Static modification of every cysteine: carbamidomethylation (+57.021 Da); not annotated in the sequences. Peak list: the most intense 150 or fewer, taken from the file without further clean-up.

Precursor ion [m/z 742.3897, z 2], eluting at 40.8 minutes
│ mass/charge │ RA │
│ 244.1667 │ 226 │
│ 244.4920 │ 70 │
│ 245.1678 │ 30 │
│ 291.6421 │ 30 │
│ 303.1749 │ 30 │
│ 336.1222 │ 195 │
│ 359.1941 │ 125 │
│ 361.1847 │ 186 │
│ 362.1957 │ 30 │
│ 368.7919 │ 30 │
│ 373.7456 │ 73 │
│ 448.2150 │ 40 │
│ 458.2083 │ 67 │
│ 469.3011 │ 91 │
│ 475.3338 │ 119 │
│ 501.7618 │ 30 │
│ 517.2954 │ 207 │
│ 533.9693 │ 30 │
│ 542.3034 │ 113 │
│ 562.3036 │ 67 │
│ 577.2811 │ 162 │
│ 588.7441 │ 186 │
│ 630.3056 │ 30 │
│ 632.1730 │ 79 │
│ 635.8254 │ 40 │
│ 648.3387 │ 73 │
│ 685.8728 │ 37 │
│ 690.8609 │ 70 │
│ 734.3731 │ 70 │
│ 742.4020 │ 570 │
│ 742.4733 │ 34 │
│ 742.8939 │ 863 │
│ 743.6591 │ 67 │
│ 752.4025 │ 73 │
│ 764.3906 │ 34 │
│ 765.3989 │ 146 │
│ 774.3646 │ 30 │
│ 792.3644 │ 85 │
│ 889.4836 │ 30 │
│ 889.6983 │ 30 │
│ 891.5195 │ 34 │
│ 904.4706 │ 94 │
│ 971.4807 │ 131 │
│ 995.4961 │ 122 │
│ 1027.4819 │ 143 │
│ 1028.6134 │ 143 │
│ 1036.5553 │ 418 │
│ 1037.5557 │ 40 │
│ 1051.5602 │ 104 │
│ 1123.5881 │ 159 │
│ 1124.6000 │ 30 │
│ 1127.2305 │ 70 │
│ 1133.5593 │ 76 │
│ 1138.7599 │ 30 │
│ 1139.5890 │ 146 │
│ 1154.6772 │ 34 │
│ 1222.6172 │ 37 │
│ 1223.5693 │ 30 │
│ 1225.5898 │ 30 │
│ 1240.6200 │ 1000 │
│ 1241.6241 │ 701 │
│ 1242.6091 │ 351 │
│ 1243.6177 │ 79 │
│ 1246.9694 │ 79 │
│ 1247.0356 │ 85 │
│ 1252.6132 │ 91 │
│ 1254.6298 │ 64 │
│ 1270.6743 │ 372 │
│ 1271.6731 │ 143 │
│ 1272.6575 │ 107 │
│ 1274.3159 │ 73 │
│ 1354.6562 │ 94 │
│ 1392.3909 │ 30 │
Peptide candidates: {"NVFSFFLNRDPK": "confident, 99%"}
Modifications: none; Monoisotopic mass: 1482.7619 Da; Error: +2.0 ppm; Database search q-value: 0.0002; Precursor neutral mass: 1482.765 Da
Fragment ions: 1240.6200 is b10; 1241.6241 is b10 isotope; 1036.5553 is y8; 1270.6743 is y10; 244.1667 is y2; 361.1847 is b3; 577.2811 is b5-H2O; 1123.5881 is y9; 1271.6731 is y10 isotope; 359.1941 is y3; 562.3036 is y9^2+; 448.2150 is b4; 635.8254 is y10^2+; 1037.5557 is y8 isotope; 1222.6172 is b10-H2O; 245.1678 is y2 isotope; 889.4836 is y7; 1124.6000 is y9 isotope; 1223.5693 is b10-NH3

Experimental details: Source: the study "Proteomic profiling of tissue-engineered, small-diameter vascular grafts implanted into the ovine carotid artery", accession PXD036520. The sample derives from Ovis aries. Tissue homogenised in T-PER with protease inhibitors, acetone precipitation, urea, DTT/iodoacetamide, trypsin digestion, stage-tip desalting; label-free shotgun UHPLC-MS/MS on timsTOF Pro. Proteolytic enzyme: trypsin. Instrument: timsTOF Pro.